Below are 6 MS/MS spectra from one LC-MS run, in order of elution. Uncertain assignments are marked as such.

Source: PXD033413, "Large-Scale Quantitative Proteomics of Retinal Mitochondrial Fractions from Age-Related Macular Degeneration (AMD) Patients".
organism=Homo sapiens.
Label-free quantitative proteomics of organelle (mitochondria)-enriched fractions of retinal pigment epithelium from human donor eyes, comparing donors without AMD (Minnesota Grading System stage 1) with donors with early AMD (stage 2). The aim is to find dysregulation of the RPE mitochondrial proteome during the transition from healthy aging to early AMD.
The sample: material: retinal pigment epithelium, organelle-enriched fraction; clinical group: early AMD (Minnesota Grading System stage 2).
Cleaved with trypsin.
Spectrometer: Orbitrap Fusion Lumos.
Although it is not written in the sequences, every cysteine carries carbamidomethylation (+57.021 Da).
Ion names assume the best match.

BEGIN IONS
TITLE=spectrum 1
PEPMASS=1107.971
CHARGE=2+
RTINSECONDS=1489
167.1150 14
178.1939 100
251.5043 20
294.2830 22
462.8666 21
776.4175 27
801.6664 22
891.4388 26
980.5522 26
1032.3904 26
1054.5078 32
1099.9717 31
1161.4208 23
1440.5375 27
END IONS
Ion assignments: 776.4175 -> y7, 891.4388 -> y8 +D, 1054.5078 -> y9 +Y, 1032.3904 -> b8, 1161.4208 -> b9 +E
Peptide matches:
1. KEEEEEEEEYDEGSN[+0.9840]LKK: toss-up

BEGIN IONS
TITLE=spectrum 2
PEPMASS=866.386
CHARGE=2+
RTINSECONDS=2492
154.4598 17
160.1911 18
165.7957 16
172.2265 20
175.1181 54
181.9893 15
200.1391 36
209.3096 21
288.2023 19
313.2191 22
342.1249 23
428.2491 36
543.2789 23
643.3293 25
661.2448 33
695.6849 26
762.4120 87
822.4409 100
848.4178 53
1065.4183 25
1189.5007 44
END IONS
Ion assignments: 661.2448 -> y5, 1189.5007 -> y10, 200.1391 -> b2 +AK, 313.2191 -> b3 +I, 428.2491 -> b4 +D, 543.2789 -> b5 +D
Peptide matches:
1. AKIDDPTDSKPEDWD: very likely
Protein match: Calreticulin (CALR, P27797) | Taxon: Homo sapiens | Order not shown by the fragments: A1-K2, P6-K10, P11-D15

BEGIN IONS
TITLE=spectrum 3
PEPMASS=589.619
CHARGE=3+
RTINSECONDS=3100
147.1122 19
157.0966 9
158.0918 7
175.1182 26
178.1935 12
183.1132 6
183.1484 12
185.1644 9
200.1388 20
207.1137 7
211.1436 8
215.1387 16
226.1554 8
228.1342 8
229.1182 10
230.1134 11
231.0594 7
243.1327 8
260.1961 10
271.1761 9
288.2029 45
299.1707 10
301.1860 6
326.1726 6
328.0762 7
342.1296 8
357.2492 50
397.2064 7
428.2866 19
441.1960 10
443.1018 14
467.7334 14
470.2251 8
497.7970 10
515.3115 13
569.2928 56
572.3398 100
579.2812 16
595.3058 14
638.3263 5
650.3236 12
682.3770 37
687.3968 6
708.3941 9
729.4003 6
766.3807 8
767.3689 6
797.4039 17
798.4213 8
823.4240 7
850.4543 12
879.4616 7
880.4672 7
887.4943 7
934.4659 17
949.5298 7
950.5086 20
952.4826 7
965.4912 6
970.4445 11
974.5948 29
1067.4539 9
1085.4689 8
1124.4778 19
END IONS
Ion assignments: 147.1122 -> y1 +K, 260.1961 -> y2 +L, 357.2492 -> y3 +P, 428.2866 -> y4 +A, 515.3115 -> y5 +S, 572.3398 -> y6 +G, 970.4445 -> y10, 1085.4689 -> y11 +D, 226.1554 -> b2 +KP, 470.2251 -> b4 +ED, 569.2928 -> b5 +V, 682.3770 -> b6 +L, 797.4039 -> b7 +D, 1124.4778 -> b10 +DD[-18.0106]D, 1067.4539 -> y11-H2O, 183.1484 -> int(PL-CO), 211.1436 -> int(PL), 229.1182 -> int(LD), 231.0594 -> int(DD), 328.0762 -> int(DDD[-18.0106]), 342.1296 -> int(PED), 441.1960 -> int(PEDV), 443.1018 -> int(DDD[-18.0106]D)
Peptide matches:
1. KPEDVLDDD[-18.0106]DAGSAPLK: long shot
2. KPEDVLDDDD[-18.0106]AGSAPLK: long shot
3. KPEDVLDD[-18.0106]DDAGSAPLK: long shot
The doubt is over which residue is modified.
Protein match: Basigin (BSG, P35613) | Taxon: Homo sapiens

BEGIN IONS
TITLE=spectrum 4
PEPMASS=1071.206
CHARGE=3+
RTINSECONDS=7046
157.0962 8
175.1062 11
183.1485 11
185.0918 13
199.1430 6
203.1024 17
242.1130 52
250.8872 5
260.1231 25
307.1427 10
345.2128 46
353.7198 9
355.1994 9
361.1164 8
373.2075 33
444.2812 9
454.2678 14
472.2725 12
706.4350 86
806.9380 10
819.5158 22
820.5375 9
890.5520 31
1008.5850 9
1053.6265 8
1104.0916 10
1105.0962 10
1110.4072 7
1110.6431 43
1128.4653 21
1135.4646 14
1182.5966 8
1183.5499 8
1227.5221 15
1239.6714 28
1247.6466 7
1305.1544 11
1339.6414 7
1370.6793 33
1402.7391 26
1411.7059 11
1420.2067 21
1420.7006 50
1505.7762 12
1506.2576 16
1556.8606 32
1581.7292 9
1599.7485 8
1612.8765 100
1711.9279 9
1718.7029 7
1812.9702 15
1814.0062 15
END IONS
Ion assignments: 706.4350 -> y6, 353.7198 -> y6 2+, 819.5158 -> y7 +L, 890.5520 -> y8 +A, 1053.6265 -> y9 +Y, 1110.6431 -> y10 +G, 1239.6714 -> y11 +E, 1402.7391 -> y12 +Y, 1612.8765 -> y14 +PI, 806.9380 -> y14 2+, 1711.9279 -> y15 +V, 1812.9702 -> y16 +T, 1104.0916 -> y20 2+, 1247.6466 -> y23 2+ +S[+27.9949]GD, 1305.1544 -> y24 2+ +D, 1370.6793 -> y25 2+ +M, 1420.2067 -> y26 2+ +V, 203.1024 -> b2 +TT, 260.1231 -> b3 +G, 373.2075 -> b4 +I, 472.2725 -> b5 +V, 1599.7485 -> b16, 345.2128 -> y6-NH3 2+, 1411.7059 -> y26-NH3 2+, 185.0918 -> b2-H2O, 242.1130 -> b3-H2O, 355.1994 -> b4-H2O, 454.2678 -> b5-H2O, 1581.7292 -> b16-H2O, 175.1062 -> a2, 444.2812 -> a5, 157.0962 -> int(GV), 1420.7006 -> y26 2+ 13C
Peptide matches:
1. TTGIVMDS[+27.9949]GDGVTHTVPIYEGYALPHAILR: likely

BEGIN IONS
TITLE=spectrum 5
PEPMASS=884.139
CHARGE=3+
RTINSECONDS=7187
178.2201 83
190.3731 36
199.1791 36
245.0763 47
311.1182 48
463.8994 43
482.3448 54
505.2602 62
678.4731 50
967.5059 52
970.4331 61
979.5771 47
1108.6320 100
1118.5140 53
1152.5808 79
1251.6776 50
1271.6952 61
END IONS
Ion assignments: 505.2602 -> y5, 967.5059 -> y9, 1152.5808 -> y11 +GQ, 1251.6776 -> y12 +V, 482.3448 -> b4, 678.4731 -> b6 +PV, 979.5771 -> b9 +SVD, 1108.6320 -> b10 +E, 1271.6952 -> b11 +Y, 245.0763 -> int(DE)
Peptide matches:
1. RVILPVSVDEYQVGQLYSVAEASK: very likely
Protein match: Phosphatidylinositol transfer protein alpha isoform (PITPNA, Q00169) | Taxon: Homo sapiens | Order not shown by the fragments: R1-L4, P5-V6, S7-D9, G14-Q15, L16-V19, A20-K24

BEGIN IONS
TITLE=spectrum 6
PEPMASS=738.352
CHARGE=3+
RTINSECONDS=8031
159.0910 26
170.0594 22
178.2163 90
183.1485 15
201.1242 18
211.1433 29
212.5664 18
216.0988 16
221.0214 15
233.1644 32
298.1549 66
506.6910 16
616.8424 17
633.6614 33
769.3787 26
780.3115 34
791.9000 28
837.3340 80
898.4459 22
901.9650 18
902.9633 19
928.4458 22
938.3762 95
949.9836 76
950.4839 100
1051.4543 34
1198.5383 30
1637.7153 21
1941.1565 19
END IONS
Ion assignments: 780.3115 -> y7, 837.3340 -> y8 +G, 938.3762 -> y9 +T, 1051.4543 -> y10 +I, 1198.5383 -> y11 +F, 216.0988 -> b2 +QS, 769.3787 -> b8, 898.4459 -> b9-H2O
Peptide matches:
1. QSLPASNAFVFITGCD[-18.0106]SGFGR: long shot
2. QSLPASNAFVFITGCDS[-18.0106]GFGR: long shot
The doubt is over which residue is modified.